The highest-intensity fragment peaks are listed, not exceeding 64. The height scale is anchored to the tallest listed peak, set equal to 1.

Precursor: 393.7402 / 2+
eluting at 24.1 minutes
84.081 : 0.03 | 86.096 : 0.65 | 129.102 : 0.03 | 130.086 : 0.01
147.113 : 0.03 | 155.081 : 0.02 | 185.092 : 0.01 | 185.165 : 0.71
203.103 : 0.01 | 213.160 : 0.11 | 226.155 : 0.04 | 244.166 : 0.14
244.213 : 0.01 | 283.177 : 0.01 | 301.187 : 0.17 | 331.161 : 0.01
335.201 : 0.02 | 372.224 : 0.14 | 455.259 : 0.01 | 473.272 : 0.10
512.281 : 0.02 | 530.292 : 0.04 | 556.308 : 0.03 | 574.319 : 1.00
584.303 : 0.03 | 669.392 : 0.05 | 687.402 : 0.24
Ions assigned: y1 147.113, y2 244.166, y3 301.187, y4 372.224, y5 473.272, y6 574.319, y7 687.402, b2 213.160, y1-H2O 129.102, y1-NH3 130.086, y2-H2O 226.155, y3-H2O 283.177, y5-H2O 455.259, y6-H2O 556.308, y7-H2O 669.392, y7-H2O++ 335.201, a2 185.165, GP internal 155.081, TT-H2O internal 185.092, TT internal 203.103, TTAG internal 331.161, Imm-K-NH3 84.081, Imm-L/I 86.096
Peptide matches:
1. VITTAGPK: very high, 99%
Mods: none
Calculated mass: 785.4647 Da
Error: +1.5 ppm
Backbone bonds with an ion: 7 of 7
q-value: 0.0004
Protein's organism: Entamoeba histolytica
Observed mass: 785.466 Da
Stretches of unproven order: none

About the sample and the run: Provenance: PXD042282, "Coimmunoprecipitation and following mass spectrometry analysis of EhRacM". The biological material was derived from Entamoeba histolytica HM-1:IMSS. Experimental condition: strain: HM-1:IMSS; material: trophozoites; genotype: empty vector (pEhEx-HA mock); treatment: DSP crosslinking; medium: BIS medium; extract: anti-HA co-immunoprecipitation eluate. The peptides result from digestion with trypsin. Recorded on Orbitrap Fusion Lumos.